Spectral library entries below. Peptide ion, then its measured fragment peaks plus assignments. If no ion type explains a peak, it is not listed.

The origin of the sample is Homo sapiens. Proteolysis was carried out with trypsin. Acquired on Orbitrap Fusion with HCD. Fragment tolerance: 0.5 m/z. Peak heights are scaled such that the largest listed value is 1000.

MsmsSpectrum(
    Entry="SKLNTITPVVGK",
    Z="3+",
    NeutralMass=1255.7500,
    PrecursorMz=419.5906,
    mz_values=[147.12, 186.13, 204.18, 250.20, 285.14, 303.17, 311.20, 329.26, 384.24, 402.27, 499.35, 500.41, 526.27, 527.36, 544.32, 600.29, 601.39],
    intensity_values=[194, 272, 499, 482, 126, 1000, 244, 150, 135, 477, 412, 176, 232, 240, 213, 340, 93],
    assignment=["y1", "y2-H2O", "y2", "y5^2", "y3-H2O", "y3", "b3-H2O", "b3 or b6^2", "y4-H2O", "y4", "y5", "y5 13C", "b5-H2O", "b10^2 or b5-NH3", "b5", "y6", "y6 13C"]
)
Confidence in the match: almost certain, 99%

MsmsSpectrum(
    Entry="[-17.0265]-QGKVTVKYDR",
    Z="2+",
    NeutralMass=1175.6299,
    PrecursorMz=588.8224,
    mz_values=[140.99, 157.06, 169.16, 175.17, 269.13, 290.17, 297.22, 368.28, 453.20, 501.95, 724.57, 725.50, 781.42, 782.49, 880.42, 881.34, 1008.63, 1009.53],
    intensity_values=[293, 166, 297, 327, 294, 358, 630, 255, 153, 608, 428, 160, 1000, 443, 303, 212, 262, 184],
    assignment=["a2", "y1-H2O", "b2", "y1", "a3", "y2", "b3", "a4", "y3", "b9^2", "b7", "b7 13C", "y6", "y6 13C", "y7", "y7 13C", "y8", "y8 13C"]
)
Confidence in the match: almost certain, 98%